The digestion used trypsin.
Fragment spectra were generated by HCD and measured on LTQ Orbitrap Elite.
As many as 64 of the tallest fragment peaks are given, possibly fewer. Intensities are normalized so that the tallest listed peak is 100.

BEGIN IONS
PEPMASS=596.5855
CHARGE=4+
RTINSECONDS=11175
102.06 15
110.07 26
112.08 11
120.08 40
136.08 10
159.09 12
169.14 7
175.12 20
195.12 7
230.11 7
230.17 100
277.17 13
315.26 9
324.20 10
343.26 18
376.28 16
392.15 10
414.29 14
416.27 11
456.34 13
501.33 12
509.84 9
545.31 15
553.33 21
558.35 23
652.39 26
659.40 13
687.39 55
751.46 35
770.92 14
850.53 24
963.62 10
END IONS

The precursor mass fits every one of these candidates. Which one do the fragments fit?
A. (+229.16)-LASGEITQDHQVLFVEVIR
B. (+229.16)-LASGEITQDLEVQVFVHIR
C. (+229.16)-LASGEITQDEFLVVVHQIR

Answer: C
b and y ions matched in the spectrum: 6 for A, 6 for B and 13 for C.

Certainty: 99%
Fragment annotation:
imm. E	102.06
imm. H	110.07
imm. F	120.08
y1+	175.12
int(TQ)	230.11
whole tag	230.17
y4++	277.17
a1+	315.26
b1+	343.26
int(DEF)	392.15
b2+	414.29
y3+	416.27
b3+	501.33
y4+	553.33
b4+	558.35
y5+	652.39
a5+	659.40
b5+	687.39
y6+	751.46
y7+	850.53
y8+	963.62